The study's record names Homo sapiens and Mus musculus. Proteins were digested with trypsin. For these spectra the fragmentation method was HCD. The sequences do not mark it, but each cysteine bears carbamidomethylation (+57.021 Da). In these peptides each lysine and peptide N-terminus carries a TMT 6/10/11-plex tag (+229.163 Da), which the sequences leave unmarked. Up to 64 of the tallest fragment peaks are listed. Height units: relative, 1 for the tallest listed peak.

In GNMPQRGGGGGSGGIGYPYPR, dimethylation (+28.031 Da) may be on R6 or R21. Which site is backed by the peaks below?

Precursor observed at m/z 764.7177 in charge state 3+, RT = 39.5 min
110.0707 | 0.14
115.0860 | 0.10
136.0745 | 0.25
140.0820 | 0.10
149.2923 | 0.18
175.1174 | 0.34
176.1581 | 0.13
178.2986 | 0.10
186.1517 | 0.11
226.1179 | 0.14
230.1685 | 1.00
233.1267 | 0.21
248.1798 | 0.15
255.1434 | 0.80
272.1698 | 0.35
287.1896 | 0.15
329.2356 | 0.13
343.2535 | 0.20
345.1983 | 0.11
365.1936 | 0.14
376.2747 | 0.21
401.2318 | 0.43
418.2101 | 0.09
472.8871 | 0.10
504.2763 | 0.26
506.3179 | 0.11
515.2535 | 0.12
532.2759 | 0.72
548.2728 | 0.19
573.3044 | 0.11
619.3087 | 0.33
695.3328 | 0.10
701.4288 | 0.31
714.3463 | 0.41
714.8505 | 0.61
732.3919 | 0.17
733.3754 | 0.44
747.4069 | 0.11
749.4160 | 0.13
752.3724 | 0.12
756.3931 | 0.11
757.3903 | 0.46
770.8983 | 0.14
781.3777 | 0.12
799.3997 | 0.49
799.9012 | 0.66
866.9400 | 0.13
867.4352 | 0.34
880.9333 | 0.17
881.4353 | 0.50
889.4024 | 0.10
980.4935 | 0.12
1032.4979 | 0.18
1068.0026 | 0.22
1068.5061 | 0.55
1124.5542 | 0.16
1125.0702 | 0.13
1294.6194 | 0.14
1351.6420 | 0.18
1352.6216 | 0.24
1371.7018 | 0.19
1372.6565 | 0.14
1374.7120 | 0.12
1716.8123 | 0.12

The evidence from y(2)+ at 272.1698, b(14)++ at 714.3463 and b(16)++ at 799.3997 fits R6 and not R21. The answer is R6, corresponding to GNMPQR[Dimethyl]GGGGGSGGIGYPYPR.

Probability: 0.85
Marked peaks: 230.1685 [cleaved tag], 255.1434 [y(2)-NH3+], 532.2759 [b(3)+], 799.9012 [b(16)++ 13C], 714.8505 [b(14)++ 13C], 799.3997 [b(16)++], 757.3903 [b(5)+], 401.2318 [b(2)+], 714.3463 [b(14)++], 272.1698 [y(2)+], 175.1174 [y(1)+], 619.3087 [y(13)++], 504.2763 [a(3)+], 136.0745 [immonium Y], 548.2728 [b(9)-NH3++], 1351.6420 [y(15)+], 880.9333 [b(17)++], 287.1896 [b(1)+], 1294.6194 [y(14)+], 770.8983 [b(15)++], 752.3724 [y(6)+], 515.2535 [b(3)-NH3+], 418.2101 [y(3)-NH3+]